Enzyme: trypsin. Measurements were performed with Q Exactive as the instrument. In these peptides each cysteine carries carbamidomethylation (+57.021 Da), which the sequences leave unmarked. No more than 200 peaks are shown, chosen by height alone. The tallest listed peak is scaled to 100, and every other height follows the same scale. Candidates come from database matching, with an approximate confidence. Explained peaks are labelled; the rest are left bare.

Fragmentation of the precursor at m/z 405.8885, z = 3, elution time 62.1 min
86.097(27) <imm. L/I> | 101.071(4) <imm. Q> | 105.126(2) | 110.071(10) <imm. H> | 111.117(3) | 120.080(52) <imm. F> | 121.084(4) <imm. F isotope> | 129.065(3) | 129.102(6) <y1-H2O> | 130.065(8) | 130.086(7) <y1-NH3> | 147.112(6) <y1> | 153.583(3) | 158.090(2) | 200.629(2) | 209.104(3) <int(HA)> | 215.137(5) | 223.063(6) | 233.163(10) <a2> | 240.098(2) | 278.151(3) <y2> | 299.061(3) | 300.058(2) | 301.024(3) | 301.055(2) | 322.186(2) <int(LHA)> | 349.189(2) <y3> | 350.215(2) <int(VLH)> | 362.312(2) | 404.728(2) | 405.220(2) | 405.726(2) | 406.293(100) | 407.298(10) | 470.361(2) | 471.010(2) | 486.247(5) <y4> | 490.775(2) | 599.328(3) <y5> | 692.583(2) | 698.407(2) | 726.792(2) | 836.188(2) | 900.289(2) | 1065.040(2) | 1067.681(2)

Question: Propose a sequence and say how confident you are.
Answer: FLEQVLHAMK - confident

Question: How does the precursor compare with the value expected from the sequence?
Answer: From the calculated m/z, 405.8900, an error of -3.7 ppm follows.

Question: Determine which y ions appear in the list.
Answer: y1, y2, y3, y4 and y5.